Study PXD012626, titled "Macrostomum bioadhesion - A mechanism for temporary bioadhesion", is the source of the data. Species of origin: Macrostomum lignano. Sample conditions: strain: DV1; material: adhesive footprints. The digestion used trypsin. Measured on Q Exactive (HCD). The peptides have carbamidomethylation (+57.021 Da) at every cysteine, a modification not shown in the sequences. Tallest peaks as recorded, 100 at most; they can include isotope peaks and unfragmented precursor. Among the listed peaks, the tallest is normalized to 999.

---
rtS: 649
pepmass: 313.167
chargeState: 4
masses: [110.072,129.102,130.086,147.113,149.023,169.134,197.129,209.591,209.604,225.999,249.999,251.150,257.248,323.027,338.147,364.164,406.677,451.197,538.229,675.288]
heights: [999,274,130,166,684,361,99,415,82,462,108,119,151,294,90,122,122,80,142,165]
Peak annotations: 147.113 -> y1 +K, 364.164 -> y3 +GC, 451.197 -> y4 +S, 538.229 -> y5 +S, 675.288 -> y6 +H, 338.147 -> y6²⁺, 406.677 -> y7²⁺ +H, 129.102 -> y1-H2O, 130.086 -> y1-NH3, 110.072 -> Imm-H
Likeliest peptide: KPVLHHSSGCK (confidence 0.99)
Elemental formula: C53H88N18O15S; Calculated monoisotopic mass: 1248.6397 Da; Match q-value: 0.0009; Observed mass: 1248.639 Da